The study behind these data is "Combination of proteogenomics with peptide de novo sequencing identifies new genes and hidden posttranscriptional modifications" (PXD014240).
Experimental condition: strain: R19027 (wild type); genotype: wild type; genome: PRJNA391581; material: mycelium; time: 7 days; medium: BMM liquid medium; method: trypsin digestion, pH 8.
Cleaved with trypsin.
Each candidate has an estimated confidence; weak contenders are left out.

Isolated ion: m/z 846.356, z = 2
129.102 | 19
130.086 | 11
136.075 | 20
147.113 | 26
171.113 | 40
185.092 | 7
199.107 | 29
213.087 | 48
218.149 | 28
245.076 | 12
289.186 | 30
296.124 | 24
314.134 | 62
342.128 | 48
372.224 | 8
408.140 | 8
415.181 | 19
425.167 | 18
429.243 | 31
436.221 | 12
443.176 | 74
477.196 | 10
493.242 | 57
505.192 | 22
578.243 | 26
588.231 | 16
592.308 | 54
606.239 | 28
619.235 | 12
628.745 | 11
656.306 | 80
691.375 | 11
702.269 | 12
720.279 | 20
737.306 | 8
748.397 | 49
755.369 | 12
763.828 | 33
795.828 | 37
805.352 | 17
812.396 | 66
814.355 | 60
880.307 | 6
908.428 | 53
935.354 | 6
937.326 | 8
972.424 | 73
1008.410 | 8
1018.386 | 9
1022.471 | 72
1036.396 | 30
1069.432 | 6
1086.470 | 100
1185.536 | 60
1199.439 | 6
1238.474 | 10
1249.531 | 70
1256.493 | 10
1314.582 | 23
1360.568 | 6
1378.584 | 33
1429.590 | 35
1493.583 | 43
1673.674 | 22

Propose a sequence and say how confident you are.
TPDEYNC(cam)GVYGM(ox)AAK, 99%

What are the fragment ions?
y1-H2O 129.102
y1-NH3 130.086
immonium Y 136.075
y1 147.113
a2 171.113
internal-PD-CO 185.092
b2 199.107
internal-PD 213.087
y2 218.149
internal-DE 245.076
y3 289.186
b3-H2O 296.124
b3 314.134
internal-PDE 342.128
y4-CH4SO 372.224
internal-DEY 408.140
a4 415.181
b4-H2O 425.167
y5-CH4SO 429.243
y4 436.221
b4 443.176
y5 493.242
internal-PDEY 505.192
a5 578.243
b5-H2O 588.231
y6-CH4SO 592.308
b5 606.239
internal-PDEYN 619.235
y6 656.306
y7-CH4SO 691.375
b6-H2O 702.269
b6 720.279
y8-CH4SO 748.397
y7 755.369
y14-CH4SO++ 763.828
y14++ 795.828
y8 812.396
prec-CH4SO++ 814.355
b7 880.307
y9-CH4SO 908.428
b8 937.326
y9 972.424
a9 1008.410
b9-H2O 1018.386
y10-CH4SO 1022.471
b9 1036.396
y10-NH3 1069.432
y10 1086.470
y11-CH4SO 1185.536
b11-H2O 1238.474
y11 1249.531
b11 1256.493
y12-CH4SO 1314.582
y12-H2O 1360.568
y12 1378.584

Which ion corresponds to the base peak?
m/z 1086.470 is identified as y10, representing the last 10 residues (NCGVYGMAAK), charge 1+.

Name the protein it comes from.
Polyketide synthase (SMACR_03130, A0A8S9A1B2), residues 2000 to 2014; the same sequence is also encoded elsewhere (other genes: 1).

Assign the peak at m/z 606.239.
m/z 606.239 is labelled b5, which refers to the first 5 residues (TPDEY), charge 1+.